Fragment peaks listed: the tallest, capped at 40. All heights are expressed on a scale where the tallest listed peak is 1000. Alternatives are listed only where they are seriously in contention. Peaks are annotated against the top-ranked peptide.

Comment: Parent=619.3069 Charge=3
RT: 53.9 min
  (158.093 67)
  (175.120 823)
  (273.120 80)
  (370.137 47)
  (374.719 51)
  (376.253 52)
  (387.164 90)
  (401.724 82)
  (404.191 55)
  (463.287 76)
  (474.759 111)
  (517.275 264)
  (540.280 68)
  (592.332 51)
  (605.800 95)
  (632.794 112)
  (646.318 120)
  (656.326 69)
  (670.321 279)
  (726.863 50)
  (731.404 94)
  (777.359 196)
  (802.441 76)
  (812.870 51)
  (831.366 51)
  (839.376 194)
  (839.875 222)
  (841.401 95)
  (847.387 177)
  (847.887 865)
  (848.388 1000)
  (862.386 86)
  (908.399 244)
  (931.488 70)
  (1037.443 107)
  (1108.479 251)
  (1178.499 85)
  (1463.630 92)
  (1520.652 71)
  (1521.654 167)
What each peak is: 175.12 -> y(1); 670.32 -> b(9)^2; 517.28 -> y(4); 1108.48 -> y(9); 908.40 -> y(7); 777.36 -> y(6); 646.32 -> y(5); 632.79 -> y(10)^2; 474.76 -> b(6)^2; 1037.44 -> y(8); 841.40 -> b(12)^2; 605.80 -> b(8)^2; 731.40 -> b(4)-NH3; 1463.63 -> y(12)-NH3; 387.16 -> y(3)-NH3; 401.72 -> b(5)-NH3^2; 273.12 -> y(2)-NH3; 802.44 -> b(5)-NH3; 463.29 -> b(2); 931.49 -> b(6)-NH3; 540.28 -> b(7)^2; 158.09 -> y(1)-NH3; 404.19 -> y(3); 376.25 -> b(1); 374.72 -> b(4)^2; 592.33 -> b(3); 726.86 -> b(10)^2
Putative IDs: {"(+304.21)-ASERAEMMELNDR": "high"}
Mods: a TMTpro tag on the N-terminus; Formula: C68[13C]7H127N21[15N]2O27S2; Matched intensity: 55%; Bonds covered: 11 of 12; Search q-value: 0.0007; Precursor neutral mass: 1854.899 Da

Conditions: The specimen is from Mus musculus. Experimental condition: run type: fraction series; material: cerebellum; fraction: 30. Proteins were subjected to digestion with trypsin. MS/MS on Orbitrap Exploris 480, fragmentation by HCD.